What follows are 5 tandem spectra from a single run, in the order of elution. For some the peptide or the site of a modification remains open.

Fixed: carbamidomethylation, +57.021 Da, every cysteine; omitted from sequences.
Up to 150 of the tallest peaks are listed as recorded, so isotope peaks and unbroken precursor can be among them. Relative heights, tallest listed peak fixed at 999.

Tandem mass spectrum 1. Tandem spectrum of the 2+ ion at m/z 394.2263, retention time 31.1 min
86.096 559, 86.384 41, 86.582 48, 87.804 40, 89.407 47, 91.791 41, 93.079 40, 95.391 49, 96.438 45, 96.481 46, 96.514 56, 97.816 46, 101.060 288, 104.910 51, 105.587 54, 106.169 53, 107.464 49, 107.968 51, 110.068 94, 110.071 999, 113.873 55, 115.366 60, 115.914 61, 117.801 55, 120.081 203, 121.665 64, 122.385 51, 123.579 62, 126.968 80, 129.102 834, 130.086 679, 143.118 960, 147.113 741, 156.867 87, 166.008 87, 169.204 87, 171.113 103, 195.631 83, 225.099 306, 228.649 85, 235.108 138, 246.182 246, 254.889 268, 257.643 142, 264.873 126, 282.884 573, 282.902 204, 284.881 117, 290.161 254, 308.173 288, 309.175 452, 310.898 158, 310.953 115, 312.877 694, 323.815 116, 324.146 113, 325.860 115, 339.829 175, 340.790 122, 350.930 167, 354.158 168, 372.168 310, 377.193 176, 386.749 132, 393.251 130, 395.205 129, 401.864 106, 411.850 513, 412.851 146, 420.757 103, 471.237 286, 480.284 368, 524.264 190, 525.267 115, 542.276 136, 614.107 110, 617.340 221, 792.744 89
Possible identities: no confident match

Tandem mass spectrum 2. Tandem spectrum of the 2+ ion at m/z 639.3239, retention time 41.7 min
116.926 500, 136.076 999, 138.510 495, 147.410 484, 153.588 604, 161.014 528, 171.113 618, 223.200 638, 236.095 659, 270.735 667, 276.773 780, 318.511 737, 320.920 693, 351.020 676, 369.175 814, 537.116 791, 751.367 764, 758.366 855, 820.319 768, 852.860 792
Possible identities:
  IGNEIINETM[Oxidation]K (confidence 60%)
Fragment ions:
751.367 y6
171.113 b2

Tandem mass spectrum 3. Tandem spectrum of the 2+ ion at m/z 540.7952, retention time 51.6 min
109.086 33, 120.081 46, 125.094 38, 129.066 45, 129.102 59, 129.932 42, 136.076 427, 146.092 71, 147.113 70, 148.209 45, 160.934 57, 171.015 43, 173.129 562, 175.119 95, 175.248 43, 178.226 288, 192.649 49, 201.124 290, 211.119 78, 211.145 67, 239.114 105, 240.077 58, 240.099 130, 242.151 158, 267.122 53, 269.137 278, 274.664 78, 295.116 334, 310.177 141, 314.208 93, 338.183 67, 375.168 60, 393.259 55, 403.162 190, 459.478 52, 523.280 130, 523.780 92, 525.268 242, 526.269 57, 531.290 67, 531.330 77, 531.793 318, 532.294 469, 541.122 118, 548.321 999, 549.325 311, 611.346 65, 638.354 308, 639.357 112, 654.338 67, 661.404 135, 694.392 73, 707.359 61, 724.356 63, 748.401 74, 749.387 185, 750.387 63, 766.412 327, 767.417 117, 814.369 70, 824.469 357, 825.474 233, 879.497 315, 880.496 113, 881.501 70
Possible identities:
  QQYIPLYR (confidence 90%)
Calculated monoisotopic mass: 1079.5764 Da; Precursor error: -0.5 ppm; Intensity explained: 35%; Stretches of unproven order: P5-L6
Fragment ions:
548.321 y4
136.076 immonium Y
824.469 y6
531.793 parent-H2O++
549.325 y4 M+1
825.474 y6 M+1
403.162 b3-NH3
661.404 y5
240.099 b2-NH3
239.114 b2-H2O
175.119 y1
274.664 y4++
531.290 y4-NH3
338.183 y2
Probably co-isolated: SLIQISQYK/2 at m/z 540.31, with y1 147.113, b2 201.124, y2 310.177, b3 314.208, y4 525.268, y5 638.354, y6 766.412, y7 879.497

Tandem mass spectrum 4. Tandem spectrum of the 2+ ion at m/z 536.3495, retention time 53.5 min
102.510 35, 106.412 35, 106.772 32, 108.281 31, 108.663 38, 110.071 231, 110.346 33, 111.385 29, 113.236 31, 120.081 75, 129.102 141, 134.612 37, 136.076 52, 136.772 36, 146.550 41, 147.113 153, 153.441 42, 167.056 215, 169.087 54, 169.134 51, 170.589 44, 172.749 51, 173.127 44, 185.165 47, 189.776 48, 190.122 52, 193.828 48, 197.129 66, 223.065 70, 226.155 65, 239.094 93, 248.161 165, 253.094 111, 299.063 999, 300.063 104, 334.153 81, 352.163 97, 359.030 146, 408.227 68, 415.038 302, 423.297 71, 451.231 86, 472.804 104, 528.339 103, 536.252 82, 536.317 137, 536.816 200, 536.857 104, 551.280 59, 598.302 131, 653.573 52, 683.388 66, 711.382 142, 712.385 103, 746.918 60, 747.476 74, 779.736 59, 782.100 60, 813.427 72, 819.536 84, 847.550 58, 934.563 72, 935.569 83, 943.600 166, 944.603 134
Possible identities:
  KPVIIINFK (confidence 70%)
Fragment ions:
943.600 y8
147.113 y1
129.102 y1-H2O
944.603 y8 M+1
120.081 immonium F
747.476 y6
408.227 y3
226.155 b2
Probably co-isolated: HDVVFLITK/2 at m/z 536.31, with y2 248.161, b2 253.094, b3 352.163, b4 451.231, b5 598.302, b6 711.382, y7 819.536, y8 934.563

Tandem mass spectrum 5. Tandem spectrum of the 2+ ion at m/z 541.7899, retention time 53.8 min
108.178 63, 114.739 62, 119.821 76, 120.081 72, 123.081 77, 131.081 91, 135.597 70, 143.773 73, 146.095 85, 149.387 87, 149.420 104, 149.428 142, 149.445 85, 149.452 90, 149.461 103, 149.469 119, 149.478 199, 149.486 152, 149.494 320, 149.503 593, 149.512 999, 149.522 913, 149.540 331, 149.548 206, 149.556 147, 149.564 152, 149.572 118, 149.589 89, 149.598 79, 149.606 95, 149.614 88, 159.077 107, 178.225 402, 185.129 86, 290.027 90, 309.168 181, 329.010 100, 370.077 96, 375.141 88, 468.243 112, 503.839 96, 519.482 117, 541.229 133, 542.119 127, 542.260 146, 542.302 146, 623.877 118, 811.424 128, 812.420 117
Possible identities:
  SALTLESFSK (confidence 55%)
Fragment ions:
811.424 y7
468.243 y4
159.077 b2
131.081 a2
120.081 immonium F

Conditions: Sampled organism(s): Plasmodium berghei ANKA. Recorded for this sample: strain: ANKA. Digested with trypsin. The measurements were made on Orbitrap Fusion Lumos.